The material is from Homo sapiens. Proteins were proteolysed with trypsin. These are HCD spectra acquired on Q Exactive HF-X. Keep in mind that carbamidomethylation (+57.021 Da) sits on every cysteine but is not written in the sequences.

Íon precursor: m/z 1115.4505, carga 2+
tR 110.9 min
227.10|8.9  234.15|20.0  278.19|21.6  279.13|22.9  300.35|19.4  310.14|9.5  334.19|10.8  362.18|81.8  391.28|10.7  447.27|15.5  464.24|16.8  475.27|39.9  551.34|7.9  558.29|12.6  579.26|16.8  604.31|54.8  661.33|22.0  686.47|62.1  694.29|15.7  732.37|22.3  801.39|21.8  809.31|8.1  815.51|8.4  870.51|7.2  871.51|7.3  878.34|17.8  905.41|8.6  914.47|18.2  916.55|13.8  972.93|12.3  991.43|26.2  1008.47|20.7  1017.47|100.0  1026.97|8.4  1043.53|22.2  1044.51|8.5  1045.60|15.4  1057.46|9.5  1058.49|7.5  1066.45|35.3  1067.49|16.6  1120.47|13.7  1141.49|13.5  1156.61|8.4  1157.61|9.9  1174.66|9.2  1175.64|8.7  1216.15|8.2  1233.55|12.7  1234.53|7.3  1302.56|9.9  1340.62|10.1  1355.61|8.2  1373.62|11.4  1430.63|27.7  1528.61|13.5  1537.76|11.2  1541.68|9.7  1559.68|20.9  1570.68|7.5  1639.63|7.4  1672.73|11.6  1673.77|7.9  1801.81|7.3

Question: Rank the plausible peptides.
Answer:
#1 [Gln->pyro-Glu]-QLHLEGAS[Phospho]LELS[Phospho]DDDTESK - secure

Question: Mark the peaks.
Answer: 362.18 (b3), 604.31 (b5), 475.27 (b4), 1066.45 (p-H3PO4²⁺), 991.43 (y9-H3PO4), 732.37 (b7), 1043.53 (b10-H3PO4), 661.33 (b6), 801.39 (b8-H3PO4), 234.15 (y2), 914.47 (b9-H3PO4), 878.34 (y8-H3PO4), 579.26 (y5), 464.24 (y4), 694.29 (y6), 447.27 (a4), 1120.47 (y10-H3PO4), 1141.49 (b10), 1528.61 (y14-H3PO4), 1233.55 (y11-H3PO4), 334.19 (a3), 1157.61 (b11-H3PO4 13C), 1156.61 (b11-H3PO4), 809.31 (y7)

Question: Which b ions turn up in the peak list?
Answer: b3, b4, b5, b6, b7 and b10.

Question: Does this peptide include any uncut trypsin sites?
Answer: The peptide contains none.